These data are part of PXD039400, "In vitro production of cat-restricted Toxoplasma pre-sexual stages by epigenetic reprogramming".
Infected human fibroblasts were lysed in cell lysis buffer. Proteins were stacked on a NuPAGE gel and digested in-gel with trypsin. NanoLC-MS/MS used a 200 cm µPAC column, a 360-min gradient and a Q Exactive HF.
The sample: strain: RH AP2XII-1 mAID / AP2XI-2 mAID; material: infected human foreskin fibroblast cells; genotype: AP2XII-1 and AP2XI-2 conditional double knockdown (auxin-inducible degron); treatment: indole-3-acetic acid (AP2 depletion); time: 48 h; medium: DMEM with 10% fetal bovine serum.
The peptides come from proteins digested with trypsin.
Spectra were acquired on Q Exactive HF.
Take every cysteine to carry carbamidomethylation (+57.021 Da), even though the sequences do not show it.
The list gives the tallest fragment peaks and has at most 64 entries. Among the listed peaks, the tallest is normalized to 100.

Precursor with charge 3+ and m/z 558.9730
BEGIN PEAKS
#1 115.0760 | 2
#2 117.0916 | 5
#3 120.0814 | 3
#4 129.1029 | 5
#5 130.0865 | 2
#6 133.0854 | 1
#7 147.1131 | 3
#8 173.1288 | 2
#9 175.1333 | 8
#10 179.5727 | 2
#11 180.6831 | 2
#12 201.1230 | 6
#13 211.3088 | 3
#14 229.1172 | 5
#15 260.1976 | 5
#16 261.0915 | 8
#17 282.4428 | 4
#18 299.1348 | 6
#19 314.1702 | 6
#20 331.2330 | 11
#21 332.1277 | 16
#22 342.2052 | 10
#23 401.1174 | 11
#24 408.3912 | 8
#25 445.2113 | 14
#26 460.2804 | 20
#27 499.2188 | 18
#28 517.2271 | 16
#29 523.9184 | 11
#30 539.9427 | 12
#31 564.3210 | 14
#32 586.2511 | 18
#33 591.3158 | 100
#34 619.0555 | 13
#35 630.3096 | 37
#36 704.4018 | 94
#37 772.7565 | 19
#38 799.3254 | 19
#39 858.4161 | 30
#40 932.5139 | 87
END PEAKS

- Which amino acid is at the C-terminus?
  The residue is lysine (K).

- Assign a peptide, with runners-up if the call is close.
    ISGATEALDLLMEAIK [almost certain, 99%]

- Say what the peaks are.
  591.3158	y_5+
704.4018	y_6+
932.5139	y_8+
630.3096	b_7+
858.4161	b_9+
460.2804	y_4+
332.1277	int(MEA)
445.2113	int(LMEA)
331.2330	y_3+
342.2052	int(LDL)
261.0915	int(ME)
314.1702	int(EAL)
201.1230	b_2+
229.1172	int(LD)
260.1976	y_2+
129.1029	y_1-H2O+
147.1131	y_1+
173.1288	a_2+
130.0865	y_1-NH3+

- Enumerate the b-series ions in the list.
  b2, b7 and b9.

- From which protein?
  Enolase 2 (ENO2, Q9BPL7, Toxoplasma gondii), residues 224 to 239.

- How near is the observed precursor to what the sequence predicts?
  Theoretical m/z 558.9709; mass error +3.7 ppm.

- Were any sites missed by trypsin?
  It has none.